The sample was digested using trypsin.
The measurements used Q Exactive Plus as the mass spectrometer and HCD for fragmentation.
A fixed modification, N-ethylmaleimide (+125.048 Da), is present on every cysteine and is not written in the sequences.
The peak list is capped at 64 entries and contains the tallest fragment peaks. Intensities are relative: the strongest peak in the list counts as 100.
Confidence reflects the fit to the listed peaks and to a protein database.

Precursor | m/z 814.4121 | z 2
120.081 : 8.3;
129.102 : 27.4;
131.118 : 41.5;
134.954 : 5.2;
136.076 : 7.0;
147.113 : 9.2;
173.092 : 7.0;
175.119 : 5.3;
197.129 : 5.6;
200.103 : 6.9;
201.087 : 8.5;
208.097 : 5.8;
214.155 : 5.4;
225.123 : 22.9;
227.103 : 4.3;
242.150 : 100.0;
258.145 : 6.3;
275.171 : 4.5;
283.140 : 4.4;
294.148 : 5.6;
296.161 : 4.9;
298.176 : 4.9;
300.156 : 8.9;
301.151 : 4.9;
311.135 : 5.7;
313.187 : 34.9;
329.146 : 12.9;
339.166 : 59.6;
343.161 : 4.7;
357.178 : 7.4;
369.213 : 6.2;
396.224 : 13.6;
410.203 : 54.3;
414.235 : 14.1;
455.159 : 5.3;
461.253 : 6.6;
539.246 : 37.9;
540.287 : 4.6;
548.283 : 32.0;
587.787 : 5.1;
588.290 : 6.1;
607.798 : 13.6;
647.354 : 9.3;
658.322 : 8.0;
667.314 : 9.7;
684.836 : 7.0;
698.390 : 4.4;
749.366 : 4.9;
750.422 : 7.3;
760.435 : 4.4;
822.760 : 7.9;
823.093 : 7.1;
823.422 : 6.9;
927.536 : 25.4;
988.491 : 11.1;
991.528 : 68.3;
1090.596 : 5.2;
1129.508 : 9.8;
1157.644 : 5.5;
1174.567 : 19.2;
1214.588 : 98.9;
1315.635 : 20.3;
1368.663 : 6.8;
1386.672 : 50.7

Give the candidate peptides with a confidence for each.
LQATPECLVSWQK 0.99

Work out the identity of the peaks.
{"b2": 242.15, "y9": 1214.59, "y11": 1386.67, "b3": 313.19, "y4": 548.28, "y1-H2O": 129.10, "b2-NH3": 225.12, "y10": 1315.64, "b4": 414.24, "y9(2+)": 607.80, "b4-H2O": 396.22, "y7": 988.49, "internal PECLV": 667.31, "y5": 647.35, "y1": 147.11, "y10(2+)": 658.32, "internal AT": 173.09, "y11-H2O(2+)": 684.84, "internal QA": 200.10, "y11-H2O": 1368.66, "y3": 461.25, "y2-NH3": 258.15, "a2": 214.16, "internal PEC": 455.16, "internal QAT": 301.15, "b3-NH3": 296.16, "y2": 275.17, "internal QAT-H2O": 283.14, "y6": 760.44, "internal PE": 227.10}

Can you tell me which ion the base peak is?
What appears at m/z 242.150 is b2, namely the first 2 residues (LQ), charge 1+.

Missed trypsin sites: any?
No, none.